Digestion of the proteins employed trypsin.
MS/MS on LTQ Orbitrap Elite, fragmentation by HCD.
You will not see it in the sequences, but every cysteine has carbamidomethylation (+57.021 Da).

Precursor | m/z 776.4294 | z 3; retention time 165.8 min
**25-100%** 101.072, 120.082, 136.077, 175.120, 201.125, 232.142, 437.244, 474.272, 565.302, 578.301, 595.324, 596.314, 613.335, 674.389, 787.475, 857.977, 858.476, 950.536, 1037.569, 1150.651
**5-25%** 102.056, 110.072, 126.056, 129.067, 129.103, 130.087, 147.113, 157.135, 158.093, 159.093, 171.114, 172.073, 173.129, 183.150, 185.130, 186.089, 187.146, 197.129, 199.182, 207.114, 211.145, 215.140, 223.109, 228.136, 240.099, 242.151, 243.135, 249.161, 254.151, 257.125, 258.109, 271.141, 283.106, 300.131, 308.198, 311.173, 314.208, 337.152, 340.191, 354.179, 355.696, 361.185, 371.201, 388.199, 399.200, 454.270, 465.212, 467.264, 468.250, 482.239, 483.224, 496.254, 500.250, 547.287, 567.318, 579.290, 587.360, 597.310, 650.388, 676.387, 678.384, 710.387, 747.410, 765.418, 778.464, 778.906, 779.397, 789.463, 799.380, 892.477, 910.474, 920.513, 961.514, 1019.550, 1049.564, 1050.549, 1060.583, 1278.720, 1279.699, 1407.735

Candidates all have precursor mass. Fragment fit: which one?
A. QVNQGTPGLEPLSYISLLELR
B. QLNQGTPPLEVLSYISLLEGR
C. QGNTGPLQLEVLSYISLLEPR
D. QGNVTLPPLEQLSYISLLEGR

Selected: D, QGNVTLPPLEQLSYISLLEGR. Matched b and y ions per candidate: 2 for A, 11 for B, 3 for C and 19 for D.

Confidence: 99%
Annotated peaks: y1 = 175.120; y2 = 232.142; y3 = 361.185; y4 = 474.272; y5 = 587.360; y6 = 674.389; y7 = 787.475; y8 = 950.536; y9 = 1037.569; y10 = 1150.651; y11 = 1278.720; y15^2 = 857.977; b2 = 186.089; b3 = 300.131; b4 = 399.200; b5 = 500.250; b6 = 613.335; b7 = 710.387; b10 = 1049.564; y8-NH3^2 = 467.264; y9-H2O = 1019.550; y10-NH3^2 = 567.318; b3-NH3 = 283.106; b5-H2O = 482.239; b5-NH3 = 483.224; b6-H2O = 595.324; b6-NH3 = 596.314; a1 = 101.072; a2 = 158.093; int GN = 172.073; int VT-CO = 173.129; int LP-CO = 183.150; int TL-CO = 187.146; int TL-H2O = 197.129; int VT = 201.125; int LP = 211.145; int TL = 215.140; int EQ-H2O = 240.099; int QL = 242.151; int LE = 243.135; int EQ = 258.109; int GNV = 271.141; int LPP = 308.198; int VTL = 314.208; int PLE = 340.191; int PPLE = 437.244; int PLEQ = 468.250; int PPLEQ = 565.302; int PPLEQL = 678.384; immonium E = 102.056; immonium Y = 136.077; y15^2 isotope = 858.476